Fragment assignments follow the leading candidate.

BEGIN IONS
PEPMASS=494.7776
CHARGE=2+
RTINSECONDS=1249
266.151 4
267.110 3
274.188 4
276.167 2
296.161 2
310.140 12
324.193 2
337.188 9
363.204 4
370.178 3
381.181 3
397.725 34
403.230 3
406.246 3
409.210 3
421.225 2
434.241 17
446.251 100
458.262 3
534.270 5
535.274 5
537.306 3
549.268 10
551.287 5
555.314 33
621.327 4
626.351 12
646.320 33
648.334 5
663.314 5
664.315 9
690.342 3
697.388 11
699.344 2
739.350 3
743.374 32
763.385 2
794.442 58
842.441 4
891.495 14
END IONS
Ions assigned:
458.262 → y4
555.314 → y5
626.351 → y6
697.388 → y7
794.442 → y8
397.725 → y8²⁺
891.495 → y9
446.251 → y9²⁺
363.204 → b4
434.241 → b5
743.374 → b8
842.441 → b9
537.306 → y5-H2O
406.246 → a5
266.151 → int PPA
310.140 → int PPD
337.188 → int PPAA
409.210 → int PPDV
549.268 → int PAAPPD
Proposed peptide: PPPAAPPDVK, 0.99
Chemical formula: C46H73N11O13; Theoretical neutral mass: 987.5389 Da; Mass error: +1.7 ppm; Explained intensity: 78%; Backbone bonds with an ion: 8 of 9; Source protein: Uncharacterized protein (MXAN_2454, Q1D9J9); Organism: Myxococcus xanthus; Measured neutral mass: 987.541 Da; Termini: one end was not made by the enzyme; Order taken from the database: P7-D8

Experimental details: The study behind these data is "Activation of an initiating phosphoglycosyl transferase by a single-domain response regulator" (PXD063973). Sample source (organism): Myxococcus xanthus DK 1622. Conditions of this sample: strain: DK1622 background; material: cells. The peptides come from proteins digested with trypsin. Spectra were recorded on Orbitrap Exploris 480 using HCD fragmentation.